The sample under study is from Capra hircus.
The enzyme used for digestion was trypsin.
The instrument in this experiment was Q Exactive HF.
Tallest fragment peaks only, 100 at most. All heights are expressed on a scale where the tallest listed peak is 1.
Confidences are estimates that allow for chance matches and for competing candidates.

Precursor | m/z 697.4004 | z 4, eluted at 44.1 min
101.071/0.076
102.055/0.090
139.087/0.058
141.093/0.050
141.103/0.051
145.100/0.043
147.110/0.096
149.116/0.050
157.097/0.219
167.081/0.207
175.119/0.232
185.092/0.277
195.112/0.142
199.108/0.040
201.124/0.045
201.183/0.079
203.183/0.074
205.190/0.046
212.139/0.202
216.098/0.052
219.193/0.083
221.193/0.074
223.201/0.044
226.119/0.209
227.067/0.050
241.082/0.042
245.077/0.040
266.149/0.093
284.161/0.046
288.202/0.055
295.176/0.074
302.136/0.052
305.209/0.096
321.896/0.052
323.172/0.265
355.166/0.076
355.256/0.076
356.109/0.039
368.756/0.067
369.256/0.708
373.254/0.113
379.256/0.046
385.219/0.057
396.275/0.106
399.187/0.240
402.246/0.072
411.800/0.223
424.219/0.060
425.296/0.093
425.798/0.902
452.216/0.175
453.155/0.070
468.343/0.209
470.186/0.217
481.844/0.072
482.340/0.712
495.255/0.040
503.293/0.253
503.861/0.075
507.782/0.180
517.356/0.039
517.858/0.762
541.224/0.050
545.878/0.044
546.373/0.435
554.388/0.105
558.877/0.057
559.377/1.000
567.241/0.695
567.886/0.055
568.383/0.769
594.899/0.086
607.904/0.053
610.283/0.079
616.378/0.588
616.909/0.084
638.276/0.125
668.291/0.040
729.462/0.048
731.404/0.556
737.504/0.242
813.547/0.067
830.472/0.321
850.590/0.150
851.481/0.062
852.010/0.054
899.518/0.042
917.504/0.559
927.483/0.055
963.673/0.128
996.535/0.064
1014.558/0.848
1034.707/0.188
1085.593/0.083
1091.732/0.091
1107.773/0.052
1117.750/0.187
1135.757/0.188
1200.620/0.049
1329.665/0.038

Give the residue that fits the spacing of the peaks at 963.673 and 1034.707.
The residue mass of alanine (A) is 71.037, which matches the gap of 71.034.

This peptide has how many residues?
Its length is 20 residues.

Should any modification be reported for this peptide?
Yes, the peptide carries an iTRAQ 8-plex tag on the N-terminus and an iTRAQ 8-plex tag on K1.

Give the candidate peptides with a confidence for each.
[iTRAQ8plex]-K[iTRAQ8plex]ILATPPQEDAPSVDITNIR (0.99)

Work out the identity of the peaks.
| m/z | ion |
|---|---|
| 101.071 | immonium Q |
| 102.055 | immonium E |
| 157.097 | int. PS-CO |
| 167.081 | int. PS-H2O |
| 175.119 | y1 |
| 185.092 | int. PS |
| 195.112 | int. PP |
| 199.108 | int. TP |
| 216.098 | int. TN |
| 226.119 | int. PQ |
| 227.067 | int. ED-H2O |
| 245.077 | int. ED |
| 266.149 | int. PSV-H2O |
| 284.161 | int. PSV |
| 288.202 | y2 |
| 302.136 | int. SVD |
| 305.209 | tag ion |
| 323.172 | int. PPQ |
| 369.256 | b1++ |
| 385.219 | y3-NH3 |
| 399.187 | int. PSVD |
| 402.246 | y3 |
| 424.219 | int. TPPQ |
| 425.798 | b2++ |
| 452.216 | int. PPQE |
| 470.186 | int. PQED |
| 482.340 | b3++ |
| 503.293 | y4 |
| 507.782 | y9++ |
| 517.858 | b4++ |
| 541.224 | int. PQEDA |
| 559.377 | b5-H2O++ |
| 567.241 | int. PPQED |
| 568.383 | b5++ |
| 607.904 | b6-H2O++ |
| 616.378 | y5 |
| 616.909 | b6++ |
| 638.276 | int. PPQEDA |
| 729.462 | b8++ |
| 731.404 | y6 |
| 737.504 | b1 |
| 830.472 | y7 |
| 850.590 | b2 |
| 917.504 | y8 |
| 963.673 | b3 |
| 996.535 | y9-H2O |
| 1014.558 | y9 |
| 1034.707 | b4 |
| 1085.593 | y10 |
| 1107.773 | a5 |
| 1117.750 | b5-H2O |
| 1135.757 | b5 |
| 1200.620 | y11 |
| 1329.665 | y12 |